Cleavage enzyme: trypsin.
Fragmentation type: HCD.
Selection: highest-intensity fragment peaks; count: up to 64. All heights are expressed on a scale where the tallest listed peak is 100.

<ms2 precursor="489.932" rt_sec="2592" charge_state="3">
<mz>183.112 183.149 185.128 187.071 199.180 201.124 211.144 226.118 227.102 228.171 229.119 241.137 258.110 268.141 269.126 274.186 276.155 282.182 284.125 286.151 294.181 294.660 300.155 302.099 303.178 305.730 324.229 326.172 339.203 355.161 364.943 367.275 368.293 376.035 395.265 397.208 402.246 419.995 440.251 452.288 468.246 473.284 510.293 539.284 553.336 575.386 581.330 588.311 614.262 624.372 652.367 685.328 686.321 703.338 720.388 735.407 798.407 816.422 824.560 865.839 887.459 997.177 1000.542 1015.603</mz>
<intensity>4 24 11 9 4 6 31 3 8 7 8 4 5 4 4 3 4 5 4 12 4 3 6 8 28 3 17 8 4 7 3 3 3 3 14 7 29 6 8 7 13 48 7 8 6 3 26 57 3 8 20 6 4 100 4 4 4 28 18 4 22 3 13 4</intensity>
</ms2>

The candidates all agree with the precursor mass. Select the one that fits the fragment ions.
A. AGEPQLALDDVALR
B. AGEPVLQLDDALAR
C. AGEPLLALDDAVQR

C, that is, AGEPLLALDDAVQR. Series b and y, matched ions: 2 for A, 2 for B and 14 for C.

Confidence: 99%
Ion assignments: 183.149 = internal PL-CO; 185.128 = internal LA; 187.071 = internal GE; 201.124 = internal LD-CO; 211.144 = internal PL; 227.102 = internal EP; 229.119 = internal LD; 258.110 = b3; 284.125 = internal GEP; 286.151 = y2-NH3; 294.660 = y5^2; 300.155 = internal ALD; 302.099 = internal DDA; 303.178 = y2; 324.229 = internal PLL; 355.161 = b4; 395.265 = internal PLLA; 397.208 = internal GEPL; 402.246 = y3; 440.251 = a5; 468.246 = b5; 473.284 = y4; 553.336 = a6; 581.330 = b6; 588.311 = y5; 624.372 = a7; 652.367 = b7; 685.328 = y6-H2O; 703.338 = y6; 798.407 = y7-H2O; 816.422 = y7; 887.459 = y8; 1000.542 = y9